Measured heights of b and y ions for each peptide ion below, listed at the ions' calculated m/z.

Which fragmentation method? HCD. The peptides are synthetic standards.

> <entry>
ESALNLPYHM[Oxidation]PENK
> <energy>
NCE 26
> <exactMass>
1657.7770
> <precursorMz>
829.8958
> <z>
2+
MZ int ion
1031.462 100 y8
1258.589 25 y10
487.251 23 y4
288.119 20 b3
1144.546 18 y9
628.330 16 b6
147.113 16 y1
686.340 14 y11++
721.858 13 y12++
261.156 13 y2
1172.541 13 b10
634.286 12 y5
629.798 10 y10++
515.246 9 b5

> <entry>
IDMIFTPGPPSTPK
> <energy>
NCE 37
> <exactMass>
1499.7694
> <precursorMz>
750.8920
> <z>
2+
MZ int ion
780.425 100 y8
229.118 60 b2
626.351 60 y6
360.159 49 b3
1028.541 20 y10
881.473 20 y9
683.372 19 y7
244.166 15 y2
529.298 10 y5
147.113 6 y1
345.213 5 y3
620.311 4 b5
390.716 4 y8++
1141.625 3 y11
473.243 3 b4
1272.666 1 y12
441.240 1 y9++

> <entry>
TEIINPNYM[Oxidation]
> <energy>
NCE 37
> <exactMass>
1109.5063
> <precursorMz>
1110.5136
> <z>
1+
MZ int ion
231.098 100 b2
329.117 72 y2
166.053 40 y1
344.182 39 b3
540.212 30 y4
443.159 9 y3
457.266 5 b4

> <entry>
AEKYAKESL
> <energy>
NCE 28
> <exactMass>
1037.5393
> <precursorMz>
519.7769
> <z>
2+
MZ int ion
419.737 100 y7++
710.372 68 y6
838.467 39 y7
547.309 36 y5
492.245 34 b4
219.134 31 y2
201.087 28 b2
454.230 27 b8++
476.271 20 y4
484.258 19 y8++
820.420 14 b7
563.282 13 b5
132.102 13 y1
410.714 11 b7++
329.182 11 b3
691.377 6 b6
907.452 4 b8
348.177 4 y3
967.509 2 y8
346.192 1 b6++
274.158 1 y5++
355.690 1 y6++
282.145 1 b5++

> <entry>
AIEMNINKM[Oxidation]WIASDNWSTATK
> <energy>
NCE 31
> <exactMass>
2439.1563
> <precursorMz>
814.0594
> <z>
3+
MZ int ion
1080.496 100 y10
185.128 55 b2
1009.458 52 y9
507.277 39 y5
1061.490 31 b18++
1061.512 31 b9
786.381 24 b7
693.357 23 y6
314.171 23 b3
147.113 21 y1
807.400 21 y7
1193.580 21 y11
420.245 19 y4
922.427 18 y8
914.476 17 b8
248.160 15 y2
319.198 15 y3
559.254 14 b5
672.339 14 b6
1247.591 10 b10
1379.659 9 y12
884.920 9 y15++
998.483 7 y17++
624.299 6 b10++
690.333 6 y12++